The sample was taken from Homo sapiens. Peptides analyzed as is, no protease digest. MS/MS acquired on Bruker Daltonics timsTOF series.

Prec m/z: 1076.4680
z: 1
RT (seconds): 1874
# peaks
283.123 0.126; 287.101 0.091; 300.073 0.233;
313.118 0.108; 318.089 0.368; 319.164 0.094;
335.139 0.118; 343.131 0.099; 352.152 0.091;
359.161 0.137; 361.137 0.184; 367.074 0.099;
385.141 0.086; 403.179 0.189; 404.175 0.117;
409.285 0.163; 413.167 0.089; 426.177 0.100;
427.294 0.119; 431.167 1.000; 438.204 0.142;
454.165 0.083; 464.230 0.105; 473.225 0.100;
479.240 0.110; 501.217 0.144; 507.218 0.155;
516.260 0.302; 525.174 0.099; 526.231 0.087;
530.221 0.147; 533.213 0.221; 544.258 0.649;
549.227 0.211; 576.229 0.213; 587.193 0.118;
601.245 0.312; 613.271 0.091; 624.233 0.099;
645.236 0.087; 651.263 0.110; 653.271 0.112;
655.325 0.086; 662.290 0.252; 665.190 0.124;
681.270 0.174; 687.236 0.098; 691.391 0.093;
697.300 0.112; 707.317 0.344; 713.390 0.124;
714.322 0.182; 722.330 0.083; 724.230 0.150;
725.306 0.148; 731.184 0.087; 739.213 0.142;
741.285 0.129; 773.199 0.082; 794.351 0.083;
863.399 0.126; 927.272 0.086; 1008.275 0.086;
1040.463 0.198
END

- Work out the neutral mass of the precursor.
  1075.461 Da, the result of (m/z minus 1.00728) times 1.

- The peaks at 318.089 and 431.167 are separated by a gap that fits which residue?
  The match is leucine or isoleucine (L/I): gap 113.078, residue mass 113.084.

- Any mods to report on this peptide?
  None to report.

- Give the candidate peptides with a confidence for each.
  DSDLIYSTY
Confidence: high, 99%

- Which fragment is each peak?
  y(2) 283.12, y(4) 533.21, b(3) 318.09, b(4) 431.17, b(5) 544.26, b(6) 707.32, b(7) 794.35, b(4)-H2O 413.17, b(5)-H2O 526.23, a(4) 403.18, a(5) 516.26

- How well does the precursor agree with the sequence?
  The calculated m/z comes out at 1076.4782, for an error of -9.5 ppm.

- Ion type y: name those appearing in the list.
  y2 and y4.

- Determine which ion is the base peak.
  At m/z 431.167 the ion is b(4), which denotes the first 4 residues (DSDL), charge 1+.

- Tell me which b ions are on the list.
  b3, b4, b5, b6 and b7.